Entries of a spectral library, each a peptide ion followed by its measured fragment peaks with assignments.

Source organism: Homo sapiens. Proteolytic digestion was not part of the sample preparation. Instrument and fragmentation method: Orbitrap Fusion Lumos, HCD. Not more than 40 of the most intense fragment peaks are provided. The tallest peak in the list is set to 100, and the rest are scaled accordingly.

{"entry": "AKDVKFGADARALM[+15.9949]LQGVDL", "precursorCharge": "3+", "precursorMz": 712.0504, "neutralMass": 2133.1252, "mass": [120.0809,129.1023,132.1019,171.0766,187.1079,200.1396,201.1234,229.1179,247.1289,272.1240,371.1936,414.2344,497.5980,540.9681,578.3123,596.9856,604.8275,672.3817,672.8735,745.8931,788.4376,788.9410,802.4353,802.9390,834.4731,862.9808,866.4638,866.9650,886.9642,894.9758,912.5162,931.0131,932.4855,933.4838,944.5113,945.0126,970.0231,970.5301,1002.0260,1080.5533], "intensity": [19,81,27,16,18,15,31,19,100,19,14,18,38,19,15,17,13,16,16,56,14,18,41,45,14,25,39,56,14,91,14,20,20,30,27,41,15,21,31,26], "ion": ["imm(F)","","y1","","","b2","","y2-H2O","y2","internal-GVD","","b4","","","","","","b13++","","b14++","","","b15++","b15++ iso1","","","b16++","b16++ iso1","","b17++","","","b9","","b18++","b18++ iso1","","","b19++",""]}
Probability: 0.99

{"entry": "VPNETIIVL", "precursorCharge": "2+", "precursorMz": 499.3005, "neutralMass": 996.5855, "mass": [110.0713,120.0808,129.1024,132.1019,136.0757,197.1286,216.1228,219.1493,231.1703,243.1338,263.1394,302.1956,312.1550,333.1159,336.2557,341.1447,381.1387,408.2018,417.1143,424.1813,425.2406,440.2138,442.1933,450.9521,477.6775,482.2381,496.2791,537.2631,538.3233,541.2615,555.2773,625.3214,626.3500,636.3350,654.3455,668.3606,738.4034,739.4381,751.4003,767.4293], "intensity": [23,69,18,100,29,19,14,19,35,37,12,29,18,14,17,30,18,48,20,14,27,16,17,24,16,25,14,14,17,21,29,12,13,34,66,21,20,18,18,52], "ion": ["","","","y1","","b2","","","y2","","","","","","","internal-PNE","","","","","","b4","internal-PNET","","","","","","","b5","internal-PNETI","","a6","b6-H2O","b6","internal-PNETII","","a7","","b7"]}
Probability: 0.99